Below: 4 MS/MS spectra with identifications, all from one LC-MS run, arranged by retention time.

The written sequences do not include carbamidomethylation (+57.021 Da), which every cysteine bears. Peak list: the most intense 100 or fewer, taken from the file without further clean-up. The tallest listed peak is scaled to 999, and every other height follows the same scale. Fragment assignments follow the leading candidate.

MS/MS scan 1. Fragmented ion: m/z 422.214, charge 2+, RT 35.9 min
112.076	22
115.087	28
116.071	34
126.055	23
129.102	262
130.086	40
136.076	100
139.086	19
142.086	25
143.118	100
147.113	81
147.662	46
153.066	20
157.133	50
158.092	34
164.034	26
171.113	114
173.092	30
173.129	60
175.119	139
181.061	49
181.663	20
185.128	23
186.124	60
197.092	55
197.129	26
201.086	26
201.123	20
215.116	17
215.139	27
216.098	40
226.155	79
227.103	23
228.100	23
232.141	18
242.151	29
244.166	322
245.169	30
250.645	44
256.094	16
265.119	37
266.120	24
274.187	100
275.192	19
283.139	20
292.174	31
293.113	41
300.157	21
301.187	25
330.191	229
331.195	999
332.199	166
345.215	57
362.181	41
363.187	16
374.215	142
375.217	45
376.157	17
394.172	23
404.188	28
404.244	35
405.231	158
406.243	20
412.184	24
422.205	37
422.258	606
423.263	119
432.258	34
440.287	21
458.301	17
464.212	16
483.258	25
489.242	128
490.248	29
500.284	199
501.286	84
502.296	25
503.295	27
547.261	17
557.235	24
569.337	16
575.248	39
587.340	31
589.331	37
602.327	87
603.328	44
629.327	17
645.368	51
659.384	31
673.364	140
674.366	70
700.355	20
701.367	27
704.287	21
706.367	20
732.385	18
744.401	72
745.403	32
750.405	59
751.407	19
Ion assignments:
500.284,y4
175.119,y1
274.187,y2
501.286,y4 M+1
197.092,b2-H2O
250.645,y4++
158.092,y1-NH3
116.071,a1
483.258,y4-NH3
275.192,y2 M+1
629.327,y5
Peptide: [Acetyl]-TAEPEVR, 90%
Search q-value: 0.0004; Protein's organism: Mycobacterium tuberculosis
Probable co-eluting peptide: SQDGKYELTPK/3 at m/z 422.55, with y1 147.113, b2 216.098, y2 244.166, y3 345.215, y4 458.301, y5 587.340, y6 750.405

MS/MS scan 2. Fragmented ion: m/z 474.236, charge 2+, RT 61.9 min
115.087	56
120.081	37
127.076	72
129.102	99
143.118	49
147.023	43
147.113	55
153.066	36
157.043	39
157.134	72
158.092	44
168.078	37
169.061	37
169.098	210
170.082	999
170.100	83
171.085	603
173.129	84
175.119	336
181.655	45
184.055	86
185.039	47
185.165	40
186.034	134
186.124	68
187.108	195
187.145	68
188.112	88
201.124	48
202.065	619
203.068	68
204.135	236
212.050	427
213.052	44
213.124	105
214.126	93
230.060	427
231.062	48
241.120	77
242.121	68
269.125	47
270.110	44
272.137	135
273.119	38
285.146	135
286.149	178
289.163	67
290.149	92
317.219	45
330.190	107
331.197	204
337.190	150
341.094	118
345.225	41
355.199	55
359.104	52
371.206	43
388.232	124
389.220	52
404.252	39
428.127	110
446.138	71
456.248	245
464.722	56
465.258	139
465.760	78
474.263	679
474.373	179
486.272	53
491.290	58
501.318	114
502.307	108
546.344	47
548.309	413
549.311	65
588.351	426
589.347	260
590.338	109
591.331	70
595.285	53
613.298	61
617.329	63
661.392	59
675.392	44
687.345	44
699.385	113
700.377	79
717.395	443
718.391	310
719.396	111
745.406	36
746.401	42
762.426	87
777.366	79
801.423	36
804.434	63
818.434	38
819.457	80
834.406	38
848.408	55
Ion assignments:
175.119,y1
272.137,y2-H2O
502.307,y4
290.149,y2
777.366,y6
617.329,y5
848.408,y7
143.118,a2
158.092,y1-NH3
273.119,y2-NH3
Peptide: VACDVIDR, 90%
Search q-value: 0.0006; Protein's organism: Mycobacterium tuberculosis
Probable co-eluting peptide: QGTIGSSIGK/2 at m/z 474.26, with y1 147.113, y2 204.135, y3 317.219, y4 404.252, y5 491.290, y6 548.309, y7 661.392, b9 801.423

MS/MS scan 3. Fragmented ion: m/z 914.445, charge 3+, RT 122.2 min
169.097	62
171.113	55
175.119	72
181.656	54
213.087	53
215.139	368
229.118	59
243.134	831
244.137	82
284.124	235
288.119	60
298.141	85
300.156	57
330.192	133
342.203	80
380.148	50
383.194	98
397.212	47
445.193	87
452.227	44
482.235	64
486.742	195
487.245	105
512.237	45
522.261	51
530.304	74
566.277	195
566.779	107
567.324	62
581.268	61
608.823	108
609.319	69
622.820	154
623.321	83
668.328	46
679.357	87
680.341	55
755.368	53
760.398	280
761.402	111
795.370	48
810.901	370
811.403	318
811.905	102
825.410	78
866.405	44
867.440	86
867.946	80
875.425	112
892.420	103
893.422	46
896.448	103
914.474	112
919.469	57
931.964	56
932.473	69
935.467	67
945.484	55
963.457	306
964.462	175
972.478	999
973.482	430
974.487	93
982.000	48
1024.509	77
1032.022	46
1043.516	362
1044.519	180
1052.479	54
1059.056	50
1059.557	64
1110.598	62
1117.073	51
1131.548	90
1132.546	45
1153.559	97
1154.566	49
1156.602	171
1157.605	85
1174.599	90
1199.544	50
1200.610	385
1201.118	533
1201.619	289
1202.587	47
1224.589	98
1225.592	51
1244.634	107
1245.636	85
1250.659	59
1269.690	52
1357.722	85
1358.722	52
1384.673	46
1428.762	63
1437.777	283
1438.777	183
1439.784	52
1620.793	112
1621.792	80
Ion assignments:
972.478,y17-H2O++
810.901,y14++
811.403,y14++ M+1
284.124,PAD internal
1620.793,y14
896.448,y7
811.905,y14++ M+2
1224.589,y10
383.194,b4-H2O
1153.559,y9
445.193,DTVE internal
867.440,y15++
867.946,y15++ M+1
1621.792,y14 M+1
825.410,y6
1024.509,y8
932.473,y16++ M+1
567.324,y4
288.119,GET internal
300.156,b3
931.964,y16++
171.113,b2
1225.592,y10 M+1
380.148,TYD internal
1154.566,y9 M+1
397.212,IPAD internal
1032.022,y18++
Peptide: LGETYDTVEIPADLAEQAEEYRTK, 99%
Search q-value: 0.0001; Protein's organism: Mycobacterium tuberculosis
Probable co-eluting peptide: LEVPADVEGVSHAPALLAPDTENAAVR/3 at m/z 914.48, with y1 175.119, b2 243.134, b3 342.203, y5 530.304, y7 760.398, y8 875.425, y10 1043.516, y11 1156.602, y14 1437.777

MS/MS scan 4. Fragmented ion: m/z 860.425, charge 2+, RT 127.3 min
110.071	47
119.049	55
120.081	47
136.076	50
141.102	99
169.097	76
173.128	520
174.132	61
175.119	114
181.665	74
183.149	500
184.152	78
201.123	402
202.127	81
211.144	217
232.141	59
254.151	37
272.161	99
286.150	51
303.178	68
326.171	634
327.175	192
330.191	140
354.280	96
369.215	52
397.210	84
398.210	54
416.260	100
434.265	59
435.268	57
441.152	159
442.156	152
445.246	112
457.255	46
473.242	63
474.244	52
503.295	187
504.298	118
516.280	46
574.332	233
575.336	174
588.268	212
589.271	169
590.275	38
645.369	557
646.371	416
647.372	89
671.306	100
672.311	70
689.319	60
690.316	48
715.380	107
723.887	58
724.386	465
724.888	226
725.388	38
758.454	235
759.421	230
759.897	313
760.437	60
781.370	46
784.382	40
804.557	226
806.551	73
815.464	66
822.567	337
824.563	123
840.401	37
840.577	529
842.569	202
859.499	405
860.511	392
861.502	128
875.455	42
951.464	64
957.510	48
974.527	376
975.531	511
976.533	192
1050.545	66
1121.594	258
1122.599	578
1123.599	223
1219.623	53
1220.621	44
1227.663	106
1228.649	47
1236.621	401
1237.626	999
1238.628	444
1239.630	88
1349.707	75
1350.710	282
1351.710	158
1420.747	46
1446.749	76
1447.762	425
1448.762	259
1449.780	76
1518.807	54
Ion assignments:
1236.621,y11
175.119,y1
1050.545,y9
951.464,y8
232.141,y2
1219.623,y11-NH3
120.081,Imm-F
781.370,y6
1420.747,y13
1220.621,y11-NH3 M+1
Peptide: AMPPSSVVGLWTFDGR, 90%
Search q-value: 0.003; Protein's organism: Mycobacterium tuberculosis

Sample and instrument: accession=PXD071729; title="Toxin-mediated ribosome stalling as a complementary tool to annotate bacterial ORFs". The sample was taken from Mycobacterium tuberculosis H37Rv. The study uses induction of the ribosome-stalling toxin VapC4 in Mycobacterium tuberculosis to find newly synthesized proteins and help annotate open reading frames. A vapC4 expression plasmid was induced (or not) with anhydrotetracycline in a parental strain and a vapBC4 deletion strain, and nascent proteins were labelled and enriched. Proteolysis was carried out with trypsin. Tandem mass spectra were obtained on Orbitrap Eclipse.